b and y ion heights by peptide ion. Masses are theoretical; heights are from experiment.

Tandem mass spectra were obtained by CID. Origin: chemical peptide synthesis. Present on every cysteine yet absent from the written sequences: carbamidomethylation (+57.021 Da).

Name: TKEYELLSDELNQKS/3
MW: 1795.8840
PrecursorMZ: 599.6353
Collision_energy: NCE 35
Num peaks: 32
230.15 2 b(2)
234.14 4 y(2)
359.69 1 y(6)²⁺
362.20 3 y(3)
382.69 3 b(6)²⁺
417.20 4 y(7)²⁺
439.24 20 b(7)²⁺
460.72 8 y(8)²⁺
476.25 21 y(4)
482.75 12 b(8)²⁺
517.26 7 y(9)²⁺
522.26 4 b(4)
540.27 9 b(9)²⁺
573.80 2 y(10)²⁺
589.33 13 y(5)
604.79 8 b(10)²⁺
638.33 2 y(11)²⁺
651.30 5 b(5)
661.33 29 b(11)²⁺
718.37 9 y(6)
719.86 2 y(12)²⁺
764.38 17 b(6)
782.38 36 b(13)²⁺
784.38 3 y(13)²⁺
833.40 6 y(7)
846.43 100 b(14)²⁺
848.43 4 y(14)²⁺
877.47 13 b(7)
920.43 11 y(8)
964.50 5 b(8)
1079.53 1 b(9)
1208.57 2 b(10)

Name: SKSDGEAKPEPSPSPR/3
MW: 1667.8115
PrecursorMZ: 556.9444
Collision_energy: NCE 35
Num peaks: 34
175.12 2 y(1)
216.13 6 b(2)
228.63 3 y(4)²⁺
272.17 2 y(2)
303.17 5 b(3)
320.67 18 y(6)²⁺
359.20 2 y(3)
385.20 2 y(7)²⁺
402.20 2 b(8)²⁺
418.19 17 b(4)
433.72 49 y(8)²⁺
450.72 9 b(9)²⁺
456.26 26 y(4)
475.21 4 b(5)
497.77 11 y(9)²⁺
515.25 24 b(10)²⁺
533.29 62 y(10)²⁺
543.29 9 y(5)
597.81 4 y(11)²⁺
604.26 19 b(6)
607.29 6 b(12)²⁺
626.32 54 y(12)²⁺
640.34 100 y(6)
655.81 1 b(13)²⁺
675.29 22 b(7)
683.83 60 y(13)²⁺
699.33 6 b(14)²⁺
727.35 37 y(14)²⁺
747.86 17 b(15)²⁺
769.38 6 y(7)
791.40 2 y(15)²⁺
803.39 29 b(8)
866.44 47 y(8)
1029.48 4 b(10)

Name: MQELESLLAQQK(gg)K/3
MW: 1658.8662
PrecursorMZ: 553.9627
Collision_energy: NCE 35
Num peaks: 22
260.11 17 b(2)
323.19 2 y(4)²⁺
358.71 17 y(5)²⁺
389.25 19 y(2)
415.25 18 y(6)²⁺
471.79 4 y(7)²⁺
502.23 9 b(4)
515.31 43 y(8)²⁺
517.31 26 y(3)
579.83 8 y(9)²⁺
631.28 4 b(5)
645.37 34 y(4)
700.89 100 y(11)²⁺
716.40 52 y(5)
718.31 9 b(6)
757.39 17 b(12)²⁺
764.92 61 y(12)²⁺
829.49 12 y(6)
831.39 30 b(7)
944.48 6 b(8)
1015.51 1 b(9)
1029.61 1 y(8)

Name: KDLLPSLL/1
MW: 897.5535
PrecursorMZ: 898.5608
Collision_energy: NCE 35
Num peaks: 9
357.21 12 b(3)
429.27 43 y(4)
470.30 58 b(4)
542.35 9 y(5)
567.35 5 b(5)
654.38 11 b(6)
655.44 3 y(6)
767.47 100 b(7)
770.47 1 y(7)

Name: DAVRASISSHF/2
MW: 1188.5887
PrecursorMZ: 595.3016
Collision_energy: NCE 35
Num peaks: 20
257.14 2 b(5)²⁺
286.14 2 b(3)
303.15 17 y(2)
390.18 7 y(3)
442.24 6 b(4)
444.23 2 b(9)²⁺
452.74 2 y(8)²⁺
477.21 15 y(4)
502.27 4 y(9)²⁺
512.76 49 b(10)²⁺
513.28 34 b(5)
537.79 64 y(10)²⁺
600.31 3 b(6)
677.33 5 y(6)
713.39 26 b(7)
748.36 6 y(7)
800.43 28 b(8)
887.46 100 b(9)
904.46 2 y(8)
1024.52 3 b(10)

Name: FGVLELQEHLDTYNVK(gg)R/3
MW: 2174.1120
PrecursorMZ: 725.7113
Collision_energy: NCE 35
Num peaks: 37
205.10 3 b(2)
258.67 11 y(3)²⁺
304.17 25 b(3)
397.22 3 y(5)²⁺
417.26 22 y(2)
447.74 5 y(6)²⁺
505.26 2 y(7)²⁺
516.33 12 y(3)
527.27 6 b(9)²⁺
546.29 15 b(5)
561.80 3 y(8)²⁺
583.81 4 b(10)²⁺
630.37 44 y(4)
641.33 25 b(11)²⁺
659.38 12 b(6)
691.85 13 b(12)²⁺
694.85 23 y(10)²⁺
758.88 32 y(11)²⁺
773.38 3 b(13)²⁺
787.43 5 b(7)
793.43 16 y(5)
815.42 65 y(12)²⁺
830.40 10 b(14)²⁺
879.94 100 y(13)²⁺
894.48 17 y(6)
916.48 5 b(8)
936.48 100 y(14)²⁺
986.02 39 y(15)²⁺
1001.01 6 b(16)²⁺
1009.51 12 y(7)
1014.53 10 y(16)²⁺
1053.54 3 b(9)
1122.59 3 y(8)
1166.62 2 b(10)
1259.65 1 y(9)
1281.65 5 b(11)
1388.69 1 y(10)

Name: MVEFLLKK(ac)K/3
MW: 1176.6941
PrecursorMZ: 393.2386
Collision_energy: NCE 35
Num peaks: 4
231.12 7 b(2)
409.78 4 y(6)²⁺
474.30 71 y(7)²⁺
523.83 100 y(8)²⁺

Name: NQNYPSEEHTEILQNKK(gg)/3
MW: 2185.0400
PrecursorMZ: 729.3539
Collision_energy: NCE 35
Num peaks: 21
243.11 7 b(2)
261.16 1 y(1)
357.15 5 b(3)
389.25 1 y(2)
503.29 7 y(3)
520.22 16 b(4)
612.84 3 y(9)²⁺
631.35 4 y(4)
665.27 5 b(11)²⁺
677.36 6 y(10)²⁺
704.30 2 b(6)
744.44 5 y(5)
778.35 2 b(13)²⁺
785.40 4 y(12)²⁺
833.92 57 y(13)²⁺
857.52 3 y(6)
915.46 16 y(14)²⁺
963.45 9 b(16)²⁺
972.48 100 y(15)²⁺
986.56 1 y(7)
1087.61 2 y(8)

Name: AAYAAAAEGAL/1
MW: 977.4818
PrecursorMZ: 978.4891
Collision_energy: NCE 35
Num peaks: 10
448.22 2 b(5)
519.26 7 b(6)
531.28 2 y(6)
590.29 9 b(7)
602.31 1 y(7)
673.35 1 y(8)
719.34 21 b(8)
776.36 32 b(9)
836.41 1 y(9)
847.39 100 b(10)

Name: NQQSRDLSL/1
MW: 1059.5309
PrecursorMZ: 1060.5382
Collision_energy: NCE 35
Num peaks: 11
371.17 7 b(3)
447.24 1 y(4)
458.20 5 b(4)
603.35 7 y(5)
614.30 31 b(5)
690.38 13 y(6)
729.33 100 b(6)
818.44 9 y(7)
842.41 18 b(7)
929.44 42 b(8)
946.50 11 y(8)